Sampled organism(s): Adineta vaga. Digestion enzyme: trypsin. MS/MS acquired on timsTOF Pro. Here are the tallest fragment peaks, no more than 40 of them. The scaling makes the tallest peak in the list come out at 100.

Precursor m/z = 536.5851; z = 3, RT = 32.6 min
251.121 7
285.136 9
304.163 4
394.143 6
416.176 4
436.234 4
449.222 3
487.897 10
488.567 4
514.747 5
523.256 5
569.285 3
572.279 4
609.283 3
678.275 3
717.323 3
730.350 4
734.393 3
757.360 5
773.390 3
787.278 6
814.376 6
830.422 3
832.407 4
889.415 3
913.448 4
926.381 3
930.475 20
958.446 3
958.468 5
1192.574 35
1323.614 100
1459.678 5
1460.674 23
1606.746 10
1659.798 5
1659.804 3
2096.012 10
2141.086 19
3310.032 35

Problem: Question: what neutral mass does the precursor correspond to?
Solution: Take the m/z, subtract 1.00728, multiply what remains by 3, and you get 1606.733 Da.

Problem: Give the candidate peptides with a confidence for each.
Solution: FHMFDVGGQREER, firm, 99%

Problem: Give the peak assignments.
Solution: 304.163 is y2 | 930.475 is y8 | 523.256 is y9^2 | 1192.574 is y10 | 1323.614 is y11 | 1460.674 is y12 | 285.136 is b2 | 416.176 is b3 | 678.275 is b5 | 717.323 is b12^2 | 572.279 is y4-NH3 | 757.360 is y6-NH3 | 814.376 is y7-NH3 | 913.448 is y8-NH3 | 514.747 is y9-NH3^2 | 394.143 is internal MFD

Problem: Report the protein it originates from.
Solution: Guanine nucleotide-binding protein G(s) subunit alpha (EDS130_LOCUS27521, A0A814Z9T2, Adineta ricciae), residues 223 to 235 (shared; other genes: 21).

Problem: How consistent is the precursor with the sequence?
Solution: Against the calculated m/z of 536.5843, the error is +1.5 ppm.